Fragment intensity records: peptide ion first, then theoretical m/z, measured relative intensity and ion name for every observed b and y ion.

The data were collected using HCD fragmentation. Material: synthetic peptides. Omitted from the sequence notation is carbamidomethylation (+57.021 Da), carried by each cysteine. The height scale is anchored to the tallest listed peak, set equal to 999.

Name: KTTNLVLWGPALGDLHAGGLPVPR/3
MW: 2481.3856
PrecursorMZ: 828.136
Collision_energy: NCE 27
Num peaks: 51
175.119 32 y1
230.150 55 b2
272.172 149 y2
331.198 17 b3
445.241 24 b4
452.262 293 y9^2
468.293 188 y4
507.293 17 b9^2
508.804 270 y10^2
555.819 14 b10^2
558.325 138 b5
566.317 42 y11^2
581.377 29 y5
591.338 33 b11^2
594.828 111 y12^2
638.398 51 y6
651.370 66 y13^2
657.393 292 b6
686.888 17 y14^2
695.420 466 y7
733.904 39 b14^2
735.415 414 y15^2
763.926 869 y16^2
766.457 492 y8
770.477 291 b7
790.446 25 b15^2
856.965 999 y17^2
858.975 260 b16^2
894.494 235 b17^2
903.516 242 y9
913.507 554 y18^2
923.005 44 b18^2
956.556 270 b8
963.041 309 y19^2
1008.057 60 b20^2
1013.578 125 b9
1016.600 73 y10
1019.583 64 y20^2
1076.605 52 y21^2
1106.118 33 b22^2
1127.129 81 y22^2
1131.627 63 y11
1177.653 70 y23^2
1181.668 44 b11
1188.648 208 y12
1294.752 32 b12
1301.732 34 y13
1466.800 93 b14
1469.822 43 y15
1526.844 49 y16
1579.884 68 b15

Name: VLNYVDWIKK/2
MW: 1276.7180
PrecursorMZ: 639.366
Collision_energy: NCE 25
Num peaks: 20
147.113 105 y1
213.160 442 b2
275.208 106 y2
327.203 270 b3
388.292 46 y3
476.269 27 y7^2
490.266 94 b4
533.290 688 y8^2
574.371 181 y4
589.334 43 b5
589.832 514 y9^2
689.398 228 y5
704.361 63 b6
788.466 360 y6
890.441 27 b7
951.530 345 y7
1003.525 45 b8
1065.573 999 y8
1131.620 7 b9
1178.657 74 y9

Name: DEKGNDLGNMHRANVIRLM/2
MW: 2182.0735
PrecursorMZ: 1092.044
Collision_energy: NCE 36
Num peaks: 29
245.077 11 b2
263.142 10 y2
419.243 40 y3
430.193 17 b4
532.328 31 y4
544.236 22 b5
555.322 9 y9^2
620.842 7 y10^2
631.396 22 y5
659.263 76 b6
677.863 14 y11^2
706.374 51 y12^2
745.439 25 y6
762.916 999 y13^2
772.347 11 b7
776.850 26 b14^2
816.476 74 y7
820.430 55 y14^2
826.384 41 b15^2
877.451 11 y15^2
882.926 32 b16^2
905.962 53 y16^2
943.412 22 b9
960.977 112 b17^2
970.009 264 y17^2
972.577 11 y8
1017.518 59 b18^2
1034.531 538 y18^2
1109.636 11 y9

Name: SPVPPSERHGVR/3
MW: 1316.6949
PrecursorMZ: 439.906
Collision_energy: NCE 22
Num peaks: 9
175.119 10 y1
185.092 97 b2
284.160 106 b3
381.213 7 b4
469.252 79 y8^2
517.778 999 y9^2
567.312 258 y10^2
572.299 5 b11^2
615.839 19 y11^2

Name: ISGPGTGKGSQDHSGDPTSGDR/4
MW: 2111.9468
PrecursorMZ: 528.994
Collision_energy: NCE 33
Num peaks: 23
175.119 110 y1
201.123 91 b2
316.654 45 y6^2
347.167 34 y3
434.199 97 y4
514.723 52 y10^2
515.229 35 y15^3
535.247 32 y5
586.926 16 y18^3
619.277 301 y19^3
632.300 455 y6
638.284 453 y20^3
667.295 999 y21^3
708.293 91 y14^2
741.334 44 b16^2
747.327 18 y7
772.340 17 y15^2
800.851 84 y16^2
804.348 73 y8
851.375 27 y17^2
879.885 71 y18^2
891.380 136 y9
928.412 18 y19^2

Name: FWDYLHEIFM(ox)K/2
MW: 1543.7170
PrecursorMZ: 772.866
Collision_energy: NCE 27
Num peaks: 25
147.113 223 y1
294.148 368 y2
334.155 679 b2
410.705 41 y6^2
441.217 497 y3
449.182 868 b3
467.247 12 y7^2
548.778 192 y8^2
554.301 251 y4
606.292 608 y9^2
612.245 241 b4
626.295 65 b9^2
683.343 341 y5
699.332 644 y10^2
725.329 201 b5
820.402 999 y6
862.388 238 b6
933.486 480 y7
991.431 323 b7
1096.550 394 y8
1104.515 439 b8
1211.577 990 y9
1251.583 314 b9
1397.656 48 y10
1398.619 200 b10

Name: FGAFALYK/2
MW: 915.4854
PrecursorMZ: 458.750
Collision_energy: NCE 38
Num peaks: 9
147.113 601 y1
205.097 928 b2
276.134 784 b3
310.176 999 y2
423.260 318 y3
494.297 351 y4
641.366 203 y5
712.403 132 y6
769.424 437 y7

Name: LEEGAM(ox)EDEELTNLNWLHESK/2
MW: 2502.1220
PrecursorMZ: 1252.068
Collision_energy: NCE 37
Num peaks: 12
147.113 90 y1
234.145 83 y2
243.134 337 b2
363.187 198 y3
500.246 999 y4
613.330 358 y5
799.410 231 y6
913.453 185 y7
1026.537 75 y8
1140.580 177 y9
1241.627 167 y10
1354.711 79 y11

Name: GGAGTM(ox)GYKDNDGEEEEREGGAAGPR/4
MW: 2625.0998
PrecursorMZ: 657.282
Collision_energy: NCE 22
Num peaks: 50
115.050 48 b2
186.087 151 b3
243.109 91 b4
264.648 9 y6^2
329.193 42 y3
344.156 71 b5
400.230 39 y4
419.865 24 y12^3
420.189 24 b9^2
435.731 29 y9^2
462.880 10 y13^3
477.703 28 b10^2
481.887 28 y14^3
491.192 72 b6
500.252 120 y10^2
520.229 23 y15^3
528.289 9 y6
534.724 69 b11^2
548.213 18 b7
558.243 33 y16^3
564.773 208 y11^2
592.238 246 b12^2
596.586 16 y17^3
620.749 35 b13^2
629.295 999 y12^2
638.259 15 b18^3
639.284 253 y18^3
681.273 22 b19^3
685.270 137 b14^2
693.638 77 y19^3
693.816 128 y13^2
700.280 11 b20^3
711.277 33 b8
712.646 522 y20^3
714.353 9 y8
719.287 17 b21^3
722.327 575 y14^2
742.966 24 b22^3
749.791 55 b15^2
761.657 492 y21^3
766.645 29 b23^3
779.840 171 y15^2
795.340 300 y22^3
814.347 692 y23^3
836.862 62 y16^2
838.026 242 y24^3
839.372 27 b9
894.375 60 y17^2
1068.442 13 b11
1068.465 13 y20^2

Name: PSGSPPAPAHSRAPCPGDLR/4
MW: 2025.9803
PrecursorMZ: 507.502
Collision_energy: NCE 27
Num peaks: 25
175.119 47 y1
185.092 138 b2
288.203 585 y2
329.146 77 b4
422.544 112 y11^3
426.198 151 b5
450.222 47 b10^2
478.574 462 y13^3
490.902 52 b15^3
502.253 133 y14^3
534.604 91 y15^3
564.783 75 y10^2
566.955 999 y16^3
580.602 260 b18^3
594.288 349 b7
595.965 65 y17^3
614.972 93 y18^3
633.312 184 y11^2
643.983 291 y19^3
668.831 181 y12^2
717.357 530 y13^2
752.875 85 y14^2
801.402 291 y15^2
814.388 77 y7
849.928 64 y16^2